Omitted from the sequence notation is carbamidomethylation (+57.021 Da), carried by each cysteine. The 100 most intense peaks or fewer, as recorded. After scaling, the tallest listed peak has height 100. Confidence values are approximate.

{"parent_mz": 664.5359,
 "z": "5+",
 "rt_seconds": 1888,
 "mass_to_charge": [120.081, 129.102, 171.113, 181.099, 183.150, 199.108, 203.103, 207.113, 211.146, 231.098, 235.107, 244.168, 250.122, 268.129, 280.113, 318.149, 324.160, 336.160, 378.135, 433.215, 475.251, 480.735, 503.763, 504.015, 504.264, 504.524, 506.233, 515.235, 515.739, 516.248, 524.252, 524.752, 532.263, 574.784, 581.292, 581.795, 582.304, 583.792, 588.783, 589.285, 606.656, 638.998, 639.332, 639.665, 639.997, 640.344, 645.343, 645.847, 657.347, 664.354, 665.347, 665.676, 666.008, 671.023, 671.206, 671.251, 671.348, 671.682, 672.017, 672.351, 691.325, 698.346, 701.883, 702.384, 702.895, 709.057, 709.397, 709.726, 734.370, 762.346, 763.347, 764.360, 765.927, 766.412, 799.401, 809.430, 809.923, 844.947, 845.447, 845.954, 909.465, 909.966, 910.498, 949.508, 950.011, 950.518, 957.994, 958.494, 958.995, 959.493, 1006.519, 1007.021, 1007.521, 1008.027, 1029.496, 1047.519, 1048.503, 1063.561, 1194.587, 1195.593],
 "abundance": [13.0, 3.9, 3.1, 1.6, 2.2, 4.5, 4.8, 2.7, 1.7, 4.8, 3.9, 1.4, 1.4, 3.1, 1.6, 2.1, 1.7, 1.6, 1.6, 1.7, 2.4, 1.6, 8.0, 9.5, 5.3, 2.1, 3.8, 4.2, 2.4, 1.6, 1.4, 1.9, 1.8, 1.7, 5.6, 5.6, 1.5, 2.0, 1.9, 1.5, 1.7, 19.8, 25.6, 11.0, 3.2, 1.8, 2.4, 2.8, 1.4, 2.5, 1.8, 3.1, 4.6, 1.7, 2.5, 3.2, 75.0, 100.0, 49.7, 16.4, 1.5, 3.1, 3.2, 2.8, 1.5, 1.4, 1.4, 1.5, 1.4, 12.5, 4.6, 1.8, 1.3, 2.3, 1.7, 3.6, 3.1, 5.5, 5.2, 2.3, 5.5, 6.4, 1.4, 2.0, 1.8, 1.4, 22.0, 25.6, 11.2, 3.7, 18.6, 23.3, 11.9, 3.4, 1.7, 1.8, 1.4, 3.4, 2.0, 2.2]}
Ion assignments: 949.508: y7, 475.251: y7++, 581.292: y9++ +PD, 645.343: y10++ +K, 701.883: y11++ +L, 765.927: y12++ +Q, 809.430: y13++ +S, 844.947: y14++ +A, 909.465: y15++ +E, 606.656: y15+++, 957.994: y16++ +P, 638.998: y16+++, 1006.519: y17++ +P, 671.348: y17+++, 709.057: y18+++ +L, 231.098: b2 +TE, 378.135: b3 +M[Oxidation], 506.233: b4 +K, 762.346: b7 +QGA, 480.735: b9++ +PT, 524.252: b10++ +S, 1047.519: y8-NH3, 698.346: b7-CH4SO, 515.235: b10-H2O++, 588.783: b11-H2O++, 203.103: a2, 171.113: PT-CO internal, 181.099: PT-H2O internal, 183.150: LP-CO internal, 199.108: PT internal, 207.113: SF-CO internal, 211.146: LP internal, 235.107: SF internal, 120.081: imm(F), 515.739: b10-H2O++ isotope, 581.795: y9++ isotope, 589.285: b11-H2O++ isotope, 639.332: y16+++ isotope, 639.665: y16+++ 2nd isotope, 639.997: y16+++ 3rd isotope, 645.847: y10++ isotope, 671.682: y17+++ isotope, 672.017: y17+++ 2nd isotope, 672.351: y17+++ 3rd isotope, 702.384: y11++ isotope, 709.397: y18+++ isotope, 709.726: y18+++ 2nd isotope, 763.347: b7 isotope, 845.447: y14++ isotope, 845.954: y14++ 2nd isotope, 909.966: y15++ isotope, 950.518: y7 isotope, 958.494: y16++ isotope, 958.995: y16++ 2nd isotope, 959.493: y16++ 3rd isotope, 1007.021: y17++ isotope, 1007.521: y17++ 2nd isotope, 1008.027: y17++ 3rd isotope
Candidates:
- TEM[Oxidation]KQGAPTSFLPPEASQLKPDRQQFQSR 99%
Share of listed intensity explained: 85%
Bonds covered: 17 of 28
Neutral mass: 3317.643 Da
Order not shown by the fragments: T1-E2, Q5-A7, P8-T9, P21-D22, R23-R29

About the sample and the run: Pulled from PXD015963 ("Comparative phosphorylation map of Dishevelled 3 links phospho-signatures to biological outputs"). Organism of origin: Homo sapiens. Sample details: strain: HEK293T; material: cells, anti-FLAG immunoprecipitate (DVL3 gel band); genotype: FLAG-DVL3 overexpression; treatment: PLK1 co-expression; extract: TiO2 phosphopeptide enrichment. The peptides result from digestion with trypsin. Mass spectrometer LTQ Orbitrap Elite, fragmentation HCD.